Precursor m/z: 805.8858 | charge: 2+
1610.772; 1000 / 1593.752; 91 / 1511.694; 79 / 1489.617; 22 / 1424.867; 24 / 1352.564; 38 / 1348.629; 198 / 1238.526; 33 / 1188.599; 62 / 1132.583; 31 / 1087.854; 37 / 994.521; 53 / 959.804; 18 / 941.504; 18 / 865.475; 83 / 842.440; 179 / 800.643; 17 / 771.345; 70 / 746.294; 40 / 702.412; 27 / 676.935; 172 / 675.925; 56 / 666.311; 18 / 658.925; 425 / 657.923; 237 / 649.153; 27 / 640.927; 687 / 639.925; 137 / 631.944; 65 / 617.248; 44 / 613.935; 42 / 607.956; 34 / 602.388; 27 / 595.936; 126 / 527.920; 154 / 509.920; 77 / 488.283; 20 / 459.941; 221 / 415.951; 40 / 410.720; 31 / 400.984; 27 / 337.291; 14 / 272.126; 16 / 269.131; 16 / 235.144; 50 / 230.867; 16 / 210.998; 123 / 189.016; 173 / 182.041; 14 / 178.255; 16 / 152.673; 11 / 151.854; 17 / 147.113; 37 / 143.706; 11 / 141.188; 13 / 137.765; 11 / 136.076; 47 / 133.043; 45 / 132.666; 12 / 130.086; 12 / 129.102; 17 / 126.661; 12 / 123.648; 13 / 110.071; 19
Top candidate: VYC[Carbamidomethyl]GHEYTINNLK [0.90]
PTMs: carbamidomethylation on C3 | Formula: C71H107N19O22S | Calculated monoisotopic mass: 1609.7559 Da | Precursor error: +0.7 ppm | Explained intensity: 15% | Bond coverage: 8 of 12 | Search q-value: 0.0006 | From protein: Hydroxyacylglutathione hydrolase, mitochondrial (HAGH, Q16775) | Location: 217-229 | Order not fixed by the main ion series: G4-H5, T8-I9, N10-L12
Assigned peaks:
* 110.071 = imm H
* 129.102 = y1-H2O+
* 130.086 = y1-NH3+
* 133.043 = imm C(cam)
* 136.076 = imm Y
* 147.113 = y1+
* 235.144 = a2+
* 488.283 = y4+
* 617.248 = b5+
* 666.311 = y11-NH3++
* 702.412 = y6+
* 746.294 = b6+
* 865.475 = y7+
* 994.521 = y8+
* 1188.599 = y10+
* 1348.629 = y11+
* 1511.694 = y12+

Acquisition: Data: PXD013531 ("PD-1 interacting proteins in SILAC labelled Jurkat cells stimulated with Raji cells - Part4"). Organism: Homo sapiens. Proteins were digested with trypsin. Source instrument: Orbitrap Fusion Lumos. The peak lists were processed by MaxQuant, which moves fragments of known charge to their 1+ m/z.